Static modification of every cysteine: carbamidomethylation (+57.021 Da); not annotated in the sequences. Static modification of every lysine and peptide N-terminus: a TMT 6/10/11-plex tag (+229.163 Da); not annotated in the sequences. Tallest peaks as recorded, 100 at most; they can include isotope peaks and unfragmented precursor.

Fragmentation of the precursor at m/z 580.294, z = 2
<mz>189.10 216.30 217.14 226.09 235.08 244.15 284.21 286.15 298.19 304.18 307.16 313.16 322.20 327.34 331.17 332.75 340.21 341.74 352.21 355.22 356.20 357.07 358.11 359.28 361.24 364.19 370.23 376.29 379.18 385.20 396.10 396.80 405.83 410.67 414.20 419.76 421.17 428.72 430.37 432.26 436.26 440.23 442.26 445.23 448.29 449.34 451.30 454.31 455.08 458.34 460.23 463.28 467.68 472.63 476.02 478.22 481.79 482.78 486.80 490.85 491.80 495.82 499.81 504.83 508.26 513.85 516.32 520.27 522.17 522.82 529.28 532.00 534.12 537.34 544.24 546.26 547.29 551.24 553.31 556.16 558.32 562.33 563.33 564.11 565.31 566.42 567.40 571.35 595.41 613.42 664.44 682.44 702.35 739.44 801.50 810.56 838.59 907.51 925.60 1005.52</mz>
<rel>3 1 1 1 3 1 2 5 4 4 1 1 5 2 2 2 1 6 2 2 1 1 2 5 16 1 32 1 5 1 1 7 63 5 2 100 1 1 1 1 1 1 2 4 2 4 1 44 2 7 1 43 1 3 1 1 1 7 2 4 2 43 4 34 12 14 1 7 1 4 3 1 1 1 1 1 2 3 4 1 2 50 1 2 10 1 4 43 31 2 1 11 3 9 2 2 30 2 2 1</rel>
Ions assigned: y2 (235.08); y3 (322.20); y6 (565.31); y7 (702.35); y8 (801.50); b1 (359.28); b2 (458.34); b3 (595.41); b4 (682.44); b5 (739.44); b5++ (370.23); b6 (838.59); b6++ (419.76); b7++ (463.28); b8++ (513.85); y3-H2O (304.18); b5-H2O++ (361.24); b7-H2O (907.51); a3 (567.40); precursor-H2O++ (571.35); y6 iso1 (566.42)
Potential peptides: {"EVHSGVSTD": 0.99}
Calculated monoisotopic mass: 1158.5720 Da | Peptide ends: one end was not made by the enzyme

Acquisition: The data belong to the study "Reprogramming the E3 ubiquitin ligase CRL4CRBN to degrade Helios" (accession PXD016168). Species: Homo sapiens. Sample conditions: run type: fraction series; strain: Jurkat; material: cells; health: T-cell acute lymphoblastic leukemia cell line; time: 4 hours; tmt channels: vehicle (DMSO) x3, ALV1 1 µM, ALV2 1 µM; fraction: 19. Digestion protease: trypsin. Peptides were fragmented with CID and the spectra were recorded on Orbitrap Fusion Lumos. MS2 resolution: low (0.5 m/z tolerance).